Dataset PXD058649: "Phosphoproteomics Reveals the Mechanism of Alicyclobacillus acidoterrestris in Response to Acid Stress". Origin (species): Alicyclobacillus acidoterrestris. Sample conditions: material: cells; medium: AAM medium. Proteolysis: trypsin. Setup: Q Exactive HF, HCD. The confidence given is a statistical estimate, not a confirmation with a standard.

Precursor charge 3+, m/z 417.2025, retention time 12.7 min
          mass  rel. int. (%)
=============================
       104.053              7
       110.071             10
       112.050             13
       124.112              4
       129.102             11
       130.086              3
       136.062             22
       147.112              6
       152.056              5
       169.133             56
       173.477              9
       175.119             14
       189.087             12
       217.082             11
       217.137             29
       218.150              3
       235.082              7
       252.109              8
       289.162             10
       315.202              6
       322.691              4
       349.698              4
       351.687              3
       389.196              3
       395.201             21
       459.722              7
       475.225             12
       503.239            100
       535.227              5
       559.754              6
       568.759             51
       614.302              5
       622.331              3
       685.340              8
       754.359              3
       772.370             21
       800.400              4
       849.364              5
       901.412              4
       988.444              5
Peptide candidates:
- LMSESARGEGGR: 0.99
Calculated monoisotopic mass: 1248.5881 Da
Share of listed intensity explained: 62%
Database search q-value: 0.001
Source protein: succinate dehydrogenase (sdhA, T0BYA7)
Position in protein: 248-259
Protein's organism: Alicyclobacillus acidoterrestris
Observed mass: 1248.586 Da
Residues whose order the peaks leave open: A6-R7, G8-E9
Peak assignments: immonium M at 104.053; y1 at 175.119; int(SE-CO) at 189.087; int(SE) at 217.082; a2 at 217.137; y3 at 289.162; y7++ at 351.687; y8++ at 395.201; y9++ at 459.722; y5 at 475.225; y10++ at 503.239; y11-H2O++ at 559.754; y11++ at 568.759; y6-NH3 at 614.302; y7-NH3 at 685.340; y8-NH3 at 772.370; y9-NH3 at 901.412; y10-NH3 at 988.444